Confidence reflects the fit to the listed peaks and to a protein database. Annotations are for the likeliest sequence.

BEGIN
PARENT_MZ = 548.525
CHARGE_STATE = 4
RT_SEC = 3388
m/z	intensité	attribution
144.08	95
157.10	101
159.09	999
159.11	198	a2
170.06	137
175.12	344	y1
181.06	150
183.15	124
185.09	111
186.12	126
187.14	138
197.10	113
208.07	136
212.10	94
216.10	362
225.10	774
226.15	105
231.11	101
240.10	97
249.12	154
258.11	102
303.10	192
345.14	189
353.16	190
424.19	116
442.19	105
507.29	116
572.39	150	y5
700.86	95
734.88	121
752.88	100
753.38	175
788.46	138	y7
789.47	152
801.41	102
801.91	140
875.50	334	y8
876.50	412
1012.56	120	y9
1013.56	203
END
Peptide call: VSQEFPSQEFHSSEGKLVR
Conf.: 90%
Modifications: none | Monoisotopic mass: 2190.0705 Da | Explained intensity: 17% | Species: Equus caballus | Residues whose order the peaks leave open: V1-F10, S13-E14, G15-V18

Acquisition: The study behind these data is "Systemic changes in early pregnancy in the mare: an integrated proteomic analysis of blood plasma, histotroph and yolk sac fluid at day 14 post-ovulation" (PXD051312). Biological source: Equus caballus. Enzymatic digestion was performed using trypsin. Fragmentation was carried out by HCD.